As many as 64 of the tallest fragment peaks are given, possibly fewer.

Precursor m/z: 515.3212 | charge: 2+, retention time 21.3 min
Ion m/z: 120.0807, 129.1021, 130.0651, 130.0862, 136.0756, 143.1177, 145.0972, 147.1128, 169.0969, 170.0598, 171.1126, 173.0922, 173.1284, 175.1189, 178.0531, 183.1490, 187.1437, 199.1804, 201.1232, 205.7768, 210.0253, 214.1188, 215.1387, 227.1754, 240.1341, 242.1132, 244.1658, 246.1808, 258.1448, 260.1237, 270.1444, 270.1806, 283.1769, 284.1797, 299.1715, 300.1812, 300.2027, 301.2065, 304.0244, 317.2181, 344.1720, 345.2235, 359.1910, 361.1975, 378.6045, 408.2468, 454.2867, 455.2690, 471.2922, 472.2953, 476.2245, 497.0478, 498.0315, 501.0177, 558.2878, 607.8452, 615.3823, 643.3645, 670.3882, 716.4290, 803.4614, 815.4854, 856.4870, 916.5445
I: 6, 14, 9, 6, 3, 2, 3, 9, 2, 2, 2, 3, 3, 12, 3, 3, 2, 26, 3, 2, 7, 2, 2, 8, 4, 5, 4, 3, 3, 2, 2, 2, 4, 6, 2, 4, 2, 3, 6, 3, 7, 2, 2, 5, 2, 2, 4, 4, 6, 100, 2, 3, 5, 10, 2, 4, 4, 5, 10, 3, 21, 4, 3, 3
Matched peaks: y1-18 at 129.1021; y1-17 at 130.0862; y1 at 147.1128; a2 at 199.1804; b2 at 227.1754; y2 at 246.1808; VAQ internal at 299.1715; y3 at 317.2181; STVA internal at 359.1910; y6 at 615.3823; y7 at 716.4290; y8 at 803.4614; y9 at 916.5445
Top hit: LLSTVAQAVK (secure, 99%)
Calculated mass: 1028.6230 Da
Backbone bonds with an ion: 7 of 9
Protein: Protein disulfide-isomerase A5 (PDIA5, Q14554)
Residues whose order the peaks leave open: V5-Q7

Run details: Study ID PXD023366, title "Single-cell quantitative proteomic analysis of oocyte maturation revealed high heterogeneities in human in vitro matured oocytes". The biological source of the sample is Homo sapiens. Single-cell label-free proteomics compared human oocytes at the germinal vesicle (immature) stage with metaphase II oocytes matured in vitro or in vivo, to describe protein changes during maturation and heterogeneity of in vitro matured oocytes. Several oocytes were often taken from the same donor. The sample: material: oocyte (single cell); time: metaphase II; treatment: in vitro maturation. Proteolysis was carried out with trypsin. Which instrument and fragmentation? Q Exactive HF and HCD.